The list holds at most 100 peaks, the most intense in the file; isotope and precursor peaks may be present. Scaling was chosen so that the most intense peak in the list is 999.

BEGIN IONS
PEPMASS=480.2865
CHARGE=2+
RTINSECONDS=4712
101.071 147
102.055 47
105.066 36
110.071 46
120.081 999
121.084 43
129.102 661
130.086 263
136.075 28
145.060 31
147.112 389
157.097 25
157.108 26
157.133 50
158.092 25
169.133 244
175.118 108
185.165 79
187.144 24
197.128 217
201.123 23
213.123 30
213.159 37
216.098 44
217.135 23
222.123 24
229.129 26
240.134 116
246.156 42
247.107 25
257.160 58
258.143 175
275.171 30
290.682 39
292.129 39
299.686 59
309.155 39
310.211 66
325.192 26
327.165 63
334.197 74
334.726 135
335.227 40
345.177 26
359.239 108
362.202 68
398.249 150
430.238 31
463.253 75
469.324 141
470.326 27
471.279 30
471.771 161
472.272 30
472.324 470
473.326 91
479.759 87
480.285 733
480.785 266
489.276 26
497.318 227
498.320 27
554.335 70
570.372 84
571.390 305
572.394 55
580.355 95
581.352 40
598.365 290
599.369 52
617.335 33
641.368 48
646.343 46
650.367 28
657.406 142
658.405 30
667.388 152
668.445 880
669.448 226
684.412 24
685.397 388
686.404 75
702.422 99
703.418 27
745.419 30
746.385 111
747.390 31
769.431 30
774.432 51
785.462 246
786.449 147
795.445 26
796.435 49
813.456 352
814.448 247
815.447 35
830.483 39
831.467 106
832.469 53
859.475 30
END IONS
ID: RLQVTSQK 0.99
Modifications: none; Calculated monoisotopic mass: 958.5560 Da; Mass error: +2.6 ppm; Intensity explained: 48%; Backbone bonds with an ion: 5 of 7; Protein's organism: Vibrio cholerae; Precursor neutral mass: 958.558 Da; Residues whose order the peaks leave open: R1-Q3
Marked peaks: [(101.071, "imm Q"), (129.102, "y1-H2O"), (130.086, "y1-NH3"), (147.112, "y1"), (257.160, "y2-H2O"), (258.143, "y2-NH3"), (275.171, "y2"), (290.682, "b5-H2O 2+"), (299.686, "b5 2+"), (334.197, "b6-H2O 2+"), (345.177, "y3-NH3"), (362.202, "y3"), (398.249, "b3"), (463.253, "y4"), (469.324, "a4"), (470.326, "a4 iso1"), (471.279, "prec-H2O 2+"), (471.771, "prec-NH3 2+"), (472.272, "prec-NH3 2+ iso1"), (480.285, "prec 2+"), (480.785, "prec 2+ iso1"), (497.318, "b4"), (498.320, "b4 iso1"), (570.372, "a5"), (580.355, "b5-H2O"), (598.365, "b5"), (599.369, "b5 iso1"), (657.406, "a6"), (658.405, "a6 iso1"), (667.388, "b6-H2O"), (685.397, "b6"), (686.404, "b6 iso1"), (785.462, "a7"), (795.445, "b7-H2O"), (796.435, "b7-NH3"), (813.456, "b7")]

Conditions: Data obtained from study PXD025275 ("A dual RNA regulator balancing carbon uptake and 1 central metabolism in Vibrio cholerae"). Sampled organism(s): Vibrio cholerae O1 biovar El Tor str. N16961. Conditions of this sample: material: cell lysate immunoprecipitate; genotype: wild type with SPA-tagged vcdP over-expression plasmid; treatment: anti-FLAG pull-down; medium: LB; time: mid-log phase. The digesting enzyme was trypsin. For these measurements the instrument was Q Exactive Plus and fragmentation was done by HCD.